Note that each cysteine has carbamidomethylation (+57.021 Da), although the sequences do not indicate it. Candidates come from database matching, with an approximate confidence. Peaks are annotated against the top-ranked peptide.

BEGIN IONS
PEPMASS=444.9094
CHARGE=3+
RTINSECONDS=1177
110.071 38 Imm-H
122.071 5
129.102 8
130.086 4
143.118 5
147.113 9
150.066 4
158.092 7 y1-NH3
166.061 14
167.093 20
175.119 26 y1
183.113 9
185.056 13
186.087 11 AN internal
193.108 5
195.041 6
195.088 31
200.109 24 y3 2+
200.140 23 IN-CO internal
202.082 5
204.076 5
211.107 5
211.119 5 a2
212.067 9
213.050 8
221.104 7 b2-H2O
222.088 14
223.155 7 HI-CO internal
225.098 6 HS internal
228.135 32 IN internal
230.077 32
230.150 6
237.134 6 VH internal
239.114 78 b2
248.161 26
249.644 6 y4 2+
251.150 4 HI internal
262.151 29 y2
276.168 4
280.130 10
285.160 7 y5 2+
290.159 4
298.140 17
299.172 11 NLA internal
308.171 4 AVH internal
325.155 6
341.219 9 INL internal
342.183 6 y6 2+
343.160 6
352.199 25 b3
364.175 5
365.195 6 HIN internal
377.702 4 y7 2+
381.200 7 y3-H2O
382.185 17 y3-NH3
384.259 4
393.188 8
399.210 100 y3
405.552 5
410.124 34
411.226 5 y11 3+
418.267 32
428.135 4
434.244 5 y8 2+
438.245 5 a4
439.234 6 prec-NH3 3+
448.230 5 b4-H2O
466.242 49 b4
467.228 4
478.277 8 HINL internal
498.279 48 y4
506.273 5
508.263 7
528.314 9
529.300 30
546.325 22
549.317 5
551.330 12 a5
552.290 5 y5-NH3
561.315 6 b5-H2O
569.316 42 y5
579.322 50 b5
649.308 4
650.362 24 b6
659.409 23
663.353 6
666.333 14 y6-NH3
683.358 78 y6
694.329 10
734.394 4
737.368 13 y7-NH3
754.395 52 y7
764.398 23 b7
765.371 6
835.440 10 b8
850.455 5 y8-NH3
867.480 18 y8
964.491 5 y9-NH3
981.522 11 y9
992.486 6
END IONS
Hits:
1. THINLANAVHSR, probability 99%
PTMs: none; Chemical formula: C56H93N21O17; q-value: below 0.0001; Source protein: Kinesin heavy chain, putative (TGME49_273560, A0A125YU28); Measured neutral mass: 1331.706 Da

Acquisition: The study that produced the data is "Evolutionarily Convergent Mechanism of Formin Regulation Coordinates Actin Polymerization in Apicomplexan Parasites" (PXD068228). Organism: Toxoplasma gondii ME49. Sample conditions: strain: ME49; extract: in-gel tryptic digest. Proteins were subjected to digestion with trypsin. Instrument: Orbitrap Eclipse.